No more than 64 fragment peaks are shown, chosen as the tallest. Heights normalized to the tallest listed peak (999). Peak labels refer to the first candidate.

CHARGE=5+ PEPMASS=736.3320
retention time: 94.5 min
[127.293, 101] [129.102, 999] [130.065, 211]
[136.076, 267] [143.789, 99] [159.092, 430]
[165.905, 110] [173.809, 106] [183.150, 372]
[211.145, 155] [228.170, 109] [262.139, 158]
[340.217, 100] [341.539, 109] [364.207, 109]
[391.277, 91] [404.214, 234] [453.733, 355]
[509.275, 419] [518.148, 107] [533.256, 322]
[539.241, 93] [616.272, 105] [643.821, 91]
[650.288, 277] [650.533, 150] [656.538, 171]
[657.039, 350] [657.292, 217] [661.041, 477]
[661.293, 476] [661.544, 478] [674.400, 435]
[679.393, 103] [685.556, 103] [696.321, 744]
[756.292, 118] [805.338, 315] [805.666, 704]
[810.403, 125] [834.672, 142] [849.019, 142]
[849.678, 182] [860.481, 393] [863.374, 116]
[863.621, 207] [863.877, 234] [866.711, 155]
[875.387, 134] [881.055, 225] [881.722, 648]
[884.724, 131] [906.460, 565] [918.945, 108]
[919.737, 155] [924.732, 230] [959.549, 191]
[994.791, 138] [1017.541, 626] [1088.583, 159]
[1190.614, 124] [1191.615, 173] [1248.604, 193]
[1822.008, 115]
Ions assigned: {"129.102": "y1-H2O", "696.321": "y6", "906.460": "y8", "159.092": "W immonium", "453.733": "y8^2+", "533.256": "y5", "136.076": "Y immonium", "404.214": "y4", "924.732": "b24^3+", "881.055": "b23^3+", "262.139": "y2", "211.145": "b2-NH3", "756.292": "b14-H2O^2+", "228.170": "b2"}
Peptide candidates:
1. KVPTSNTEGGWSC[+57.0215]SLAEYIRHNDMPIYEAADK plus a calcium ion in place of two protons (+37.947 Da), site not determined (possible)

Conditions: The proteins had been digested by trypsin. Acquisition: HCD on Orbitrap Exploris 480.